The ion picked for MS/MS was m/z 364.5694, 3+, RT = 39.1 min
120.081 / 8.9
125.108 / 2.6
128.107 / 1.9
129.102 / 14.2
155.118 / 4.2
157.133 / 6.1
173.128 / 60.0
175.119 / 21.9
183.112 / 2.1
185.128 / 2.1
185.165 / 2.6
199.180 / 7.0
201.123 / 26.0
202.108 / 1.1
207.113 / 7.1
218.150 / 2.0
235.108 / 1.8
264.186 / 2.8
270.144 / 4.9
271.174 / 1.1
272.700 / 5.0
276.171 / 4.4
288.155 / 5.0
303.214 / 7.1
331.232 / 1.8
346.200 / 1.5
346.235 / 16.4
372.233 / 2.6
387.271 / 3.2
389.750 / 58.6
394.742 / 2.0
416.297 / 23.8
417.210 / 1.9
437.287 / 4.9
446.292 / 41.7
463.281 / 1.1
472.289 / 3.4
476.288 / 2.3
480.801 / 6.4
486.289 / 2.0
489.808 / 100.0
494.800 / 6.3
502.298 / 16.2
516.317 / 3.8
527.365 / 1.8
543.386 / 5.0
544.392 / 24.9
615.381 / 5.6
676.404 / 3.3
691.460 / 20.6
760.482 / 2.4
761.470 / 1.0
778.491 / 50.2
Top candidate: LSLSFKLKR
Estimated probability: 0.99
Calculated monoisotopic mass: 1090.6863 Da
Error: +0.1 ppm
Share of listed intensity explained: 84%
From protein: Gamma-aminobutyric acid receptor subunit beta-2 (GABRB2, P47870)
Taxon: Homo sapiens
Order not shown by the fragments: none
Assignments: {"imm. F": 120.081, "a2": 173.128, "y1": 175.119, "b2-18": 183.112, "b2": 201.123, "SF-28 internal": 207.113, "SF internal": 235.108, "y4-17^2": 264.186, "SLS-18 internal": 270.144, "y4^2": 272.700, "FK internal": 276.171, "SLS internal": 288.155, "y2": 303.214, "y5^2": 346.235, "y6^2": 389.750, "y3": 416.297, "y7-18^2": 437.287, "y7^2": 446.292, "LSFK internal": 476.288, "y8-18^2": 480.801, "y8^2": 489.808, "y4-17": 527.365, "y4": 544.392, "b6": 676.404, "y5": 691.460, "y6-18": 760.482, "y6-17": 761.470, "y6": 778.491}

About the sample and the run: Taxonomy: Homo sapiens. Digestion was done with trypsin. Tandem mass spectra were obtained by HCD.